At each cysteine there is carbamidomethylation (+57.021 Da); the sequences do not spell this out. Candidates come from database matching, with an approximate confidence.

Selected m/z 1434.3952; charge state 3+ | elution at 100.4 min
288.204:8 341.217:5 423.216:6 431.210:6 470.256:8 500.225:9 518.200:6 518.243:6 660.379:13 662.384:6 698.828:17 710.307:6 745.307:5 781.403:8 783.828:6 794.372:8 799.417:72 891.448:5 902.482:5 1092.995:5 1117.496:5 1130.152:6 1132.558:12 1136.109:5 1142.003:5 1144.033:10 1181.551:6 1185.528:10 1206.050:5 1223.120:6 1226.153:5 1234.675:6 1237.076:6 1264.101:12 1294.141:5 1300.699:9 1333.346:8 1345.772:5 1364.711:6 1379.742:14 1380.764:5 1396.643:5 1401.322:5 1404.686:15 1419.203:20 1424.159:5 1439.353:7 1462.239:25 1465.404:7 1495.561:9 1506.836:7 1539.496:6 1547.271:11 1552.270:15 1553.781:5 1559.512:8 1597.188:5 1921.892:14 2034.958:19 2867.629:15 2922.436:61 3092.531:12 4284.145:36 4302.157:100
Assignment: TDTLSPAIPEALAVSPVLTYQVLAQCGTPECSSAIMQILR
Match probability: 90%
Error: -3.6 ppm; Explained intensity: 34%; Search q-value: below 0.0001; Source protein: Apolipoprotein B (apobb.1, A0A8C9X489); Protein positions: 335-374
Assignments:
288.204 8 y2
341.217 5 int(QVL)
423.216 6 unassigned
431.210 6 b4
470.256 8 unassigned
500.225 9 b5-18
518.200 6 unassigned
518.243 6 b5
660.379 13 y5
662.384 6 unassigned
698.828 17 unassigned
710.307 6 unassigned
745.307 5 unassigned
781.403 8 b8-18
783.828 6 unassigned
794.372 8 unassigned
799.417 72 b8
891.448 5 unassigned
902.482 5 unassigned
1092.995 5 unassigned
1117.496 5 unassigned
1130.152 6 unassigned
1132.558 12 unassigned
1136.109 5 unassigned
1142.003 5 unassigned
1144.033 10 unassigned
1181.551 6 unassigned
1185.528 10 unassigned
1206.050 5 unassigned
1223.120 6 unassigned
1226.153 5 unassigned
1234.675 6 unassigned
1237.076 6 unassigned
1264.101 12 unassigned
1294.141 5 unassigned
1300.699 9 unassigned
1333.346 8 unassigned
1345.772 5 unassigned
1364.711 6 unassigned
1379.742 14 b14
1380.764 5 unassigned
1396.643 5 unassigned
1401.322 5 unassigned
1404.686 15 y12
1419.203 20 unassigned
1424.159 5 unassigned
1439.353 7 unassigned
1462.239 25 unassigned
1465.404 7 unassigned
1495.561 9 unassigned
1506.836 7 unassigned
1539.496 6 unassigned
1547.271 11 unassigned
1552.270 15 unassigned
1553.781 5 unassigned
1559.512 8 unassigned
1597.188 5 unassigned
1921.892 14 y17
2034.958 19 y18
2867.629 15 unassigned
2922.436 61 y26
3092.531 12 y28
4284.145 36 unassigned
4302.157 100 unassigned

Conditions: Proteins were cut into peptides with trypsin. Acquisition instrument: timsTOF Pro.